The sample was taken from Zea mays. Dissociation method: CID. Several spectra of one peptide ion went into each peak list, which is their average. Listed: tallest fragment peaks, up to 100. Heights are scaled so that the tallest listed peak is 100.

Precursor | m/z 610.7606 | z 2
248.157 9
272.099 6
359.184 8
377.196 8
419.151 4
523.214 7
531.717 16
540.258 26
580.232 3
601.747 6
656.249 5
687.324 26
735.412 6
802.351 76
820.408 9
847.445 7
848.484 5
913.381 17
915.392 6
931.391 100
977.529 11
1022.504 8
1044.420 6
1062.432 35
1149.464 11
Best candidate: ASMEDFYETK - confident, 99%
Calculated monoisotopic mass: 1219.5067 Da
Explained intensity: 84%
Bonds covered: 8 of 9
Residues whose order the peaks leave open: T9-K10
Assigned peaks: 248.157 y2; 377.196 y3; 540.258 y4; 687.324 y5; 802.351 y6; 931.391 y7; 1062.432 y8; 531.717 y8²⁺; 1149.464 y9; 419.151 b4; 359.184 y3-H2O; 913.381 y7-H2O; 1044.420 y8-H2O; 272.099 b3-H2O; 601.747 prec-H2O²⁺